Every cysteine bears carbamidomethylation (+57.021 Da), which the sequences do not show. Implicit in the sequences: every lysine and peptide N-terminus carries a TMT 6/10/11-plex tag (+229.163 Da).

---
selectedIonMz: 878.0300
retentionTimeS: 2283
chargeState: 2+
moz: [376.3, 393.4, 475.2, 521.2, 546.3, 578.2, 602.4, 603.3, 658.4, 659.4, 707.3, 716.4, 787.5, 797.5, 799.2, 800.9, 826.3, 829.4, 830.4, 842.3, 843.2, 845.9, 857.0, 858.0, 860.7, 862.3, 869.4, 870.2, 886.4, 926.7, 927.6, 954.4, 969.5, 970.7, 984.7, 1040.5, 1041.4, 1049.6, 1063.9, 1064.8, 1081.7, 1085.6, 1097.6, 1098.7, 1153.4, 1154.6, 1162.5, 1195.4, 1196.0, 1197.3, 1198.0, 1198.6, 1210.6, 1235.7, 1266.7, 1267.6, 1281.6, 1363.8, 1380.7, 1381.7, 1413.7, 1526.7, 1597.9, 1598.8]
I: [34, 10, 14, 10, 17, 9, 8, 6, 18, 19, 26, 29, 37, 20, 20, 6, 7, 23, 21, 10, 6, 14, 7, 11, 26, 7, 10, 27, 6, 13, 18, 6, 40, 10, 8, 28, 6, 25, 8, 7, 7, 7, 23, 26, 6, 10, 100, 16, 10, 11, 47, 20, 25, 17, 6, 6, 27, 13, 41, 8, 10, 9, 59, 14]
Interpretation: IAEDGNPQVLIK - 90%
Elemental formula: C73[13C]8H137N17[15N]2O23; Mass error: +6.3 ppm; Matched intensity: 15%; Bond coverage: 6 of 11; Source protein: Glutamine transport ATP-binding protein GlnQ (glnQ, P10346); Observed mass: 1754.045 Da
Fragment matches: 376.3 [y1] | 602.4 [y3] | 658.4 [b4] | 829.4 [y5 or b6] | 926.7 [y6] | 1040.5 [y7] | 1041.4 [y7 iso1] | 1097.6 [y8] | 1153.4 [b9] | 1266.7 [b10] | 1267.6 [b10 iso1]

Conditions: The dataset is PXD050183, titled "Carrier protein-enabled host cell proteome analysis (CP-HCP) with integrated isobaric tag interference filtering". Sample species: Escherichia coli. Recorded for this sample: strain: DH5-alpha; material: cell lysate digest; medium: LB broth. Digestion enzyme: trypsin. Recorded with CID fragmentation (instrument: Orbitrap Fusion). Fragment tolerance: 0.5 m/z.